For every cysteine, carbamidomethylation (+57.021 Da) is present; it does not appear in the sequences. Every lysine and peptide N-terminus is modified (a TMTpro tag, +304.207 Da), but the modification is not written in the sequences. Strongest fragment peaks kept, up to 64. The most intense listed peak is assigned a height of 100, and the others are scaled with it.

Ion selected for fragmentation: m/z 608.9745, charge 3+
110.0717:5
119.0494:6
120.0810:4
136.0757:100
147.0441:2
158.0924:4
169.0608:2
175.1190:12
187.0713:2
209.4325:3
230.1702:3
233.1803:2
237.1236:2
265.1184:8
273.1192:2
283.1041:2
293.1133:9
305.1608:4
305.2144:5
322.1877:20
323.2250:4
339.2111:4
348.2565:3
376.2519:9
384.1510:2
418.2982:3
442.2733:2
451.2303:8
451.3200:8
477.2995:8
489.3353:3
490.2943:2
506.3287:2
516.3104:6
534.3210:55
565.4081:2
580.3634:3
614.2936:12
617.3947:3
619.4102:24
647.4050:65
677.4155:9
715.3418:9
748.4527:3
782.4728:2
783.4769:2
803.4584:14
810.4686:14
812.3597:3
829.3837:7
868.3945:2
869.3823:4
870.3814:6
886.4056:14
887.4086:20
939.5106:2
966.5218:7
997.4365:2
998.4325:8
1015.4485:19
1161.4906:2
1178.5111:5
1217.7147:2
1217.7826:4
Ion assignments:
mz,ion
175.1190,y1 +R
322.1877,y2 +F
451.2303,y3 +E
614.2936,y4 +Y
715.3418,y5 +T
829.3837,y6 +N
886.4056,y7 +G
1015.4485,y8 +E
1178.5111,y9 +Y
376.2519,b1 +A
477.2995,b2 +T
534.3210,b3 +G
647.4050,b4 +L
810.4686,b5 +Y
939.5106,b6 +E
158.0924,y1-NH3
305.1608,y2-NH3
812.3597,y6-NH3
868.3945,y7-H2O
869.3823,y7-NH3
997.4365,y8-H2O
1161.4906,y9-NH3
516.3104,b3-H2O
348.2565,a1
506.3287,a3
619.4102,a4
782.4728,a5
169.0608,internal EG-H2O
187.0713,internal EG
237.1236,internal TY-CO
265.1184,internal TY
273.1192,internal GNT
293.1133,internal YE
120.0810,Imm-F
136.0757,Imm-Y
305.2144,cleaved tag
Rank 1: ATGLYEGNTYEFR
Assignment confidence: almost certain, 99%
Other possibilities: none found
Precursor error: +0.1 ppm
Share of listed intensity explained: 77%
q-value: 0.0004
Protein match: Titin (TTN, A0A9F5I8Y1)
Organism: Python bivittatus
Measured neutral mass: 1823.902 Da
Residues the ladder does not order: none

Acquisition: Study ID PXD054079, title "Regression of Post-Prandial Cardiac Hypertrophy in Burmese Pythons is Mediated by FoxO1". The sample derives from Python bivittatus. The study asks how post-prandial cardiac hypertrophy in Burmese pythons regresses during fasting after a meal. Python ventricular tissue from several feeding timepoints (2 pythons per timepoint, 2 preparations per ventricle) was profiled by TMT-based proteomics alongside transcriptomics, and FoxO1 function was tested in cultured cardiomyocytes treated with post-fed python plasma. Experimental condition: material: heart ventricle tissue; mixed: pooled feeding timepoints (TMT multiplex). Proteins were subjected to digestion with trypsin. Mass spectrometer used: Q Exactive HF-X. Where isotope peaks gave a fragment's charge, it was converted to its singly charged m/z.